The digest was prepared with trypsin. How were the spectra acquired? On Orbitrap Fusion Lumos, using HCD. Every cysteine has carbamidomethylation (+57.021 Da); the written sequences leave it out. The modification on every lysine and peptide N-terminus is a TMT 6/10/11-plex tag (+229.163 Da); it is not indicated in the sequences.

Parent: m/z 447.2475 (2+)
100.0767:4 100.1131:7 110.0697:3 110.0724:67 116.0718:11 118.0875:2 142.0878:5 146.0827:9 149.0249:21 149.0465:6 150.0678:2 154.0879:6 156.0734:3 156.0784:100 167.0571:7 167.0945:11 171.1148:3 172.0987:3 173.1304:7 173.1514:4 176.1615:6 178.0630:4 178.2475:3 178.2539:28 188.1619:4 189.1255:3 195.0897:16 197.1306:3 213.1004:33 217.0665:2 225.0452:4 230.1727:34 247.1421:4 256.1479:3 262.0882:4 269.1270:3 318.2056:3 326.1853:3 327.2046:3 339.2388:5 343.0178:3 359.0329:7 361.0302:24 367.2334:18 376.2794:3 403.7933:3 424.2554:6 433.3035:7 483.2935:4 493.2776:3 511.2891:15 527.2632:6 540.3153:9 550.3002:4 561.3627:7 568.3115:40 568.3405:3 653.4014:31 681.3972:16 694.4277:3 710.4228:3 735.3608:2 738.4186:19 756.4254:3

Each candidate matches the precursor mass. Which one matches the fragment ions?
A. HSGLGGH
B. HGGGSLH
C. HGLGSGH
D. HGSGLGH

D
Count of matched b and y ions: 7 for A, 5 for B, 7 for C and 10 for D.

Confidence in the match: near certain
Fragment assignments:
m/z 110.07: imm H
m/z 156.08: y_1
m/z 171.11: int GL
m/z 195.09: y_2-H2O
m/z 213.10: y_2
m/z 230.17: tag ion
m/z 326.19: y_3
m/z 339.24: a_1
m/z 367.23: b_1
m/z 424.26: b_2
m/z 483.29: a_3
m/z 493.28: b_3-H2O
m/z 511.29: b_3
m/z 527.26: y_6
m/z 540.32: a_4
m/z 550.30: b_4-H2O
m/z 568.31: b_4
m/z 653.40: a_5
m/z 681.40: b_5
m/z 710.42: a_6
m/z 738.42: b_6